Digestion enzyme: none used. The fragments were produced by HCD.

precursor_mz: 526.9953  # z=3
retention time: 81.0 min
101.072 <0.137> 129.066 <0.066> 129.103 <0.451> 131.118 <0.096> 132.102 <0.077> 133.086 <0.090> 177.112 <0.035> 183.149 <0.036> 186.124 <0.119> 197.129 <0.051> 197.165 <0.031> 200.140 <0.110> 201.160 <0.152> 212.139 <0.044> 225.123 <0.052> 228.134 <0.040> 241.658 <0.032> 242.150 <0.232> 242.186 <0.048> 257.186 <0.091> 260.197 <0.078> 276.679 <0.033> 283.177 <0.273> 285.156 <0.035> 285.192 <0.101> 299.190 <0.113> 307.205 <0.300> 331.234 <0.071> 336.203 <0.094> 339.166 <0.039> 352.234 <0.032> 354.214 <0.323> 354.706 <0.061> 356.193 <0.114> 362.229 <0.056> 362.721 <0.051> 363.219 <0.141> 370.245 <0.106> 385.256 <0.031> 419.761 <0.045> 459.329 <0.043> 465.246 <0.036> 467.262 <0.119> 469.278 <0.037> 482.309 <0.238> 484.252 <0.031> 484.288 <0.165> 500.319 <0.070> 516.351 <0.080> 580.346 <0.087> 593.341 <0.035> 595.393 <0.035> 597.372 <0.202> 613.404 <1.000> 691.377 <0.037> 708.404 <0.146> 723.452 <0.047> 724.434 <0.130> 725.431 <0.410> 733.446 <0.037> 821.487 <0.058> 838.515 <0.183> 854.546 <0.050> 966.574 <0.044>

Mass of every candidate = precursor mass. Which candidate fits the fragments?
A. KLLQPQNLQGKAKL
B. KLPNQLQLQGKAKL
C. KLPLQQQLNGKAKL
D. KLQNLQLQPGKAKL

D, which is KLQNLQLQPGKAKL.

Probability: 99%
Ion assignments: 132.102 (y_1), 260.197 (y_2), 331.234 (y_3), 459.329 (y_4), 516.351 (y_5), 613.404 (y_6), 307.205 (y_6²⁺), 854.546 (y_8), 242.186 (b_2), 370.245 (b_3), 484.288 (b_4), 597.372 (b_5), 299.190 (b_5²⁺), 725.431 (b_6), 363.219 (b_6²⁺), 838.515 (b_7), 419.761 (b_7²⁺), 966.574 (b_8), 724.434 (b_13²⁺), 362.721 (y_7-NH3²⁺), 352.234 (b_3-H2O), 177.112 (b_3-NH3²⁺), 467.262 (b_4-NH3), 580.346 (b_5-NH3), 708.404 (b_6-NH3), 354.214 (b_6-H2O²⁺), 354.706 (b_6-NH3²⁺), 821.487 (b_7-NH3), 186.124 (internal-GK), 200.140 (internal-KA), 228.134 (internal-NL), 242.150 (internal-LQ), 283.177 (internal-PGK), 356.193 (internal-LQN), 385.256 (internal-GKAK), 469.278 (internal-LQNL), 482.309 (internal-PGKAK), 484.252 (internal-QNLQ), 101.072 (Imm-Q)